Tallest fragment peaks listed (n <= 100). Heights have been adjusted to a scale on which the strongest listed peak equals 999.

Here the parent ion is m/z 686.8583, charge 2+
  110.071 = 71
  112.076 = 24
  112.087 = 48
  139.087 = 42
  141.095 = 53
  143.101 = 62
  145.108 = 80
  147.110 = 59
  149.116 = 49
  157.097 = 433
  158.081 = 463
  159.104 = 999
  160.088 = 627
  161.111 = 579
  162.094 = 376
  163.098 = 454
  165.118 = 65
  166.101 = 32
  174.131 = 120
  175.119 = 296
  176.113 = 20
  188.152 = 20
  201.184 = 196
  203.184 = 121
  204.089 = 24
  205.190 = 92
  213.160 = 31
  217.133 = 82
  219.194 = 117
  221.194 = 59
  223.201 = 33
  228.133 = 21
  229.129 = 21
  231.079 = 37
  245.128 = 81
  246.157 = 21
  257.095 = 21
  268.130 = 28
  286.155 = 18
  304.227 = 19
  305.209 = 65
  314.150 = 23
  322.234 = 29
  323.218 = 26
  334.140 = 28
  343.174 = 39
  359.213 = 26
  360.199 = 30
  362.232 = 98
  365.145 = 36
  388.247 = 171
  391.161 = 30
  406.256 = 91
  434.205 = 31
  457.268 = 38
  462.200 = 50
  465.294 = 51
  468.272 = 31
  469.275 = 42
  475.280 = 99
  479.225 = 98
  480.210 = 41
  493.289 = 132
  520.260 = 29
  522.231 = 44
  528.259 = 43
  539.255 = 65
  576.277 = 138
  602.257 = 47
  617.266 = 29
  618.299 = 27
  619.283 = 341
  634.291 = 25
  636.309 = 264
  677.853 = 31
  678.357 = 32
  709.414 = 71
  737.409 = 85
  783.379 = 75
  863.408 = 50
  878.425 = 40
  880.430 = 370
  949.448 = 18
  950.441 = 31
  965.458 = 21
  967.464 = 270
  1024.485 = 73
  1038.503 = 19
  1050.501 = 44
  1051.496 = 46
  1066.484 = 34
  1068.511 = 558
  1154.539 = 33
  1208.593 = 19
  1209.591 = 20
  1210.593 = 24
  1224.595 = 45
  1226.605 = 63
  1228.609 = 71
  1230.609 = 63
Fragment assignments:
175.12 → y1 +R
246.16 → y2 +A
360.20 → y4 +GG
636.31 → y6 +P(+15.99)Y
783.38 → y7 +F
880.43 → y8 +P
967.46 → y9 +S
406.26 → b1 +(+304.21)-T
493.29 → b2 +S
737.41 → b4 +PF
229.13 → y2-NH3
343.17 → y4-NH3
619.28 → y6-NH3
863.41 → y8-NH3
949.45 → y9-H2O
950.44 → y9-NH3
475.28 → b2-H2O
465.29 → a2
709.41 → a4
677.85 → prec-H2O^2
334.14 → int P(+15.99)YG
391.16 → int P(+15.99)YGG
462.20 → int P(+15.99)YGGA
112.09 → Imm-R-NH3
678.36 → prec-H2O^2+i
What it could be: {"(+304.21)-TSPFP(+15.99)YGGAR": "less likely"}
Precursor neutral mass: 1371.702 Da

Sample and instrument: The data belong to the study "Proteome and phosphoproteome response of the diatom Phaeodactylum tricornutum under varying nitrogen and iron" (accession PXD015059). The origin of the sample is Phaeodactylum tricornutum. The peptides come from proteins digested with trypsin. Instrument: LTQ Orbitrap Velos.